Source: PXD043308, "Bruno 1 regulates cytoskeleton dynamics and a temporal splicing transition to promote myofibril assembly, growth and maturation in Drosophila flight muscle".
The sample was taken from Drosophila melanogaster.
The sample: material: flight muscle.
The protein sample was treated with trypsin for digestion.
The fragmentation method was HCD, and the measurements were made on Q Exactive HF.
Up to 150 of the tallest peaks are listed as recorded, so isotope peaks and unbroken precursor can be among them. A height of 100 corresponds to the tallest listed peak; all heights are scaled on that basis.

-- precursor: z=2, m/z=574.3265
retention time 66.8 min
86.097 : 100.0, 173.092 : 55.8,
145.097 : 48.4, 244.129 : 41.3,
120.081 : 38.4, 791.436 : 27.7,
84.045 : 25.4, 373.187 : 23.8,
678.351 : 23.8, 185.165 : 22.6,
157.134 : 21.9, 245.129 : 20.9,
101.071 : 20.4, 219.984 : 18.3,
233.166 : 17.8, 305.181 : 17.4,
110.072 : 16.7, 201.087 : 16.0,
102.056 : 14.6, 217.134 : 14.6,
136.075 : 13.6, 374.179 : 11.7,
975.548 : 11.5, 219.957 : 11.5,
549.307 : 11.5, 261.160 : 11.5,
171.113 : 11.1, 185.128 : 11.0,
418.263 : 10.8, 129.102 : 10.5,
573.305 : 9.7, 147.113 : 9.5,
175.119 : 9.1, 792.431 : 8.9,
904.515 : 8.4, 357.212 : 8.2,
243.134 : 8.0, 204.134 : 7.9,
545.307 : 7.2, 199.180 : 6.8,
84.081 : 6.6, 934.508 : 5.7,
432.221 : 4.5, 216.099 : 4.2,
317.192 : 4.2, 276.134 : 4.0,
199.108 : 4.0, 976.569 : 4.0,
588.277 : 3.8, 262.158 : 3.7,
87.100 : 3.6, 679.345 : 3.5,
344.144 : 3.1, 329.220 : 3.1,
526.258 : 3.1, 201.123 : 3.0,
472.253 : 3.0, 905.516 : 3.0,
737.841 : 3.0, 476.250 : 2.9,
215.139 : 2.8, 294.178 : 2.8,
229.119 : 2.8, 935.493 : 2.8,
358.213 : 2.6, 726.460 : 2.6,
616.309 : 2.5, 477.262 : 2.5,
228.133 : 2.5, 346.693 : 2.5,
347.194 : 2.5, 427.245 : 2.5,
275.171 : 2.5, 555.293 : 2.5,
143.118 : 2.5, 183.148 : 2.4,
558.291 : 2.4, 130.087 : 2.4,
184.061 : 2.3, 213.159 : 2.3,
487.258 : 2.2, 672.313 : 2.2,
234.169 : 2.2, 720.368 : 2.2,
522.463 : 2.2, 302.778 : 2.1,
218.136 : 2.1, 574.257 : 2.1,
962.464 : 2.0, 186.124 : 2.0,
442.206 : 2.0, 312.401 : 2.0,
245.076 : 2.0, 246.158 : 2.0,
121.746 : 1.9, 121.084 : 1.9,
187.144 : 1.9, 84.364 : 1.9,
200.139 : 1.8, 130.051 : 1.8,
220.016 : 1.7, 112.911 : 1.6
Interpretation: TAALIEMLTGK (99%)
Modifications: none
Calculated mass: 1146.6318 Da
Mass error: +5.7 ppm
Bonds covered: 9 of 10
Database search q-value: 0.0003
Precursor neutral mass: 1146.638 Da
Cleavage: one end was not made by the enzyme
Matched peaks:
y1: 147.113
y2: 204.134
y3: 305.181
y4: 418.263
y5: 549.307
y6: 678.351
y7: 791.436
y8: 904.515
y9: 975.548
b2: 173.092
b3: 244.129
b4: 357.212
y1-H2O: 129.102
y1-NH3: 130.087
y2-H2O: 186.124
a2: 145.097
a4: 329.220
AL-CO internal: 157.134
AL internal: 185.128
LT-CO internal: 187.144
LT internal: 215.139
IE internal: 243.134
LIEM internal: 487.258
imm. E-H2O: 84.045
imm. K-NH3: 84.081
imm. L/I: 86.097
imm. E: 102.056
imm. L/I M+1: 87.100
b4 M+1: 358.213
y8 M+1: 905.516